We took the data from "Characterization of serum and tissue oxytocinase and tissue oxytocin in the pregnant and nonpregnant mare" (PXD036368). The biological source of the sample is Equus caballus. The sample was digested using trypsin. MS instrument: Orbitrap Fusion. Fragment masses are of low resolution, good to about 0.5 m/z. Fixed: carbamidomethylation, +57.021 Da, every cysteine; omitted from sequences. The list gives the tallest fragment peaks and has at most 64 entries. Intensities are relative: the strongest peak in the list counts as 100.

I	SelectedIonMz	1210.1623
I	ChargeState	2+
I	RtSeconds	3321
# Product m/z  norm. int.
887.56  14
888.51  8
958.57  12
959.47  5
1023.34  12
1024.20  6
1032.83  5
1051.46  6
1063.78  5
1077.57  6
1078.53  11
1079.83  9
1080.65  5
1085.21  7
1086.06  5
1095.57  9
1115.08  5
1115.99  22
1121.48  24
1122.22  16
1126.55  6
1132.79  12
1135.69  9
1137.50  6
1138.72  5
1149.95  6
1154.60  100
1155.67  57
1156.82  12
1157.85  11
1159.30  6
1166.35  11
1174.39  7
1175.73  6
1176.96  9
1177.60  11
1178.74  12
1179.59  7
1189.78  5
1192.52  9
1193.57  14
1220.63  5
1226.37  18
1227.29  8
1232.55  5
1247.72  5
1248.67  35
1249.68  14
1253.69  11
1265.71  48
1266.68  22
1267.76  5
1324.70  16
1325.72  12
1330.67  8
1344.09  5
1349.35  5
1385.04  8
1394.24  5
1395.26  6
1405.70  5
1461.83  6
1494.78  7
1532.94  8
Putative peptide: GLWGLVNNAGIAVPVAPNEWLTK (confidence 90%)
Chemical formula: C113H175N29O30
Bond coverage: 6 of 22
Protein: Retinol dehydrogenase 16 (LOC100049926, F6TI41)
Location: 105-127
Protein's organism: Equus caballus
Observed mass: 2418.310 Da
Stretches of unproven order: G1-A9, G10-I11, P14-V15, P17-K23
Explained peaks: 887.56 -> y7+, 888.51 -> y7+ iso1, 958.57 -> y8+, 959.47 -> y8+ iso1, 1077.57 -> b11-H2O+, 1078.53 -> b11-NH3+, 1095.57 -> b11+, 1154.60 -> y10+, 1155.67 -> y10+ iso1, 1247.72 -> b13-H2O+, 1248.67 -> b13-NH3+, 1249.68 -> b13-NH3+ iso1, 1253.69 -> y11+, 1265.71 -> b13+, 1266.68 -> b13+ iso1, 1324.70 -> y12+, 1325.72 -> y12+ iso1, 1461.83 -> b15+, 1494.78 -> y14+, 1532.94 -> b16+